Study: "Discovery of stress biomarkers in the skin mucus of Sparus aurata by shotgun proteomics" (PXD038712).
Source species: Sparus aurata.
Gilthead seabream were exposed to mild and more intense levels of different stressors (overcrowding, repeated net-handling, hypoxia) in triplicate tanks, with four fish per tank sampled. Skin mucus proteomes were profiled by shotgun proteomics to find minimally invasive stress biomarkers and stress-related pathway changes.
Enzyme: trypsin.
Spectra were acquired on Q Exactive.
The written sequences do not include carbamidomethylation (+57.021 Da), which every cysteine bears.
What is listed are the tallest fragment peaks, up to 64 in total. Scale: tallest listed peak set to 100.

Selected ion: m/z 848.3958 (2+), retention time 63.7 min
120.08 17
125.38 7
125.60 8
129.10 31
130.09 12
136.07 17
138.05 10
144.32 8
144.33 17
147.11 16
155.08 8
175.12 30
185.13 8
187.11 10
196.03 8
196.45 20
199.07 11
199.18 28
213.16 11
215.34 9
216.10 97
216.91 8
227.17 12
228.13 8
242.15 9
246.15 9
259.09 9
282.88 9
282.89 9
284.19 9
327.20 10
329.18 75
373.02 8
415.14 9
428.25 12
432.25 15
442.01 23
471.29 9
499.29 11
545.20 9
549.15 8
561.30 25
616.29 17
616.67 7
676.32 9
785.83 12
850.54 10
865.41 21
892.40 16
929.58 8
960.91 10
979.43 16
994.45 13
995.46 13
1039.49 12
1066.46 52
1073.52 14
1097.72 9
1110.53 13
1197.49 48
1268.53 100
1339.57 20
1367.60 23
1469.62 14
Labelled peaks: 175.12 y1, 432.25 y4, 561.30 y5, 676.32 y6, 892.40 y8, 979.43 y9, 1066.46 y10, 1197.49 y11, 1268.53 y12, 1367.60 y13, 216.10 b2, 329.18 b3, 428.25 b4, 499.29 b5, 199.07 b2-17, 213.16 int(LV), 242.15 int(QL), 284.19 int(LVA)
Candidate peptides:
1. SQLVAMSSSEDEGSLR | 0.99
Modifications: none | Mass error: -0.6 ppm | Matched intensity: 50% | Cleavages seen: 11 of 15 | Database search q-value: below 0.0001 | Species: Sparus aurata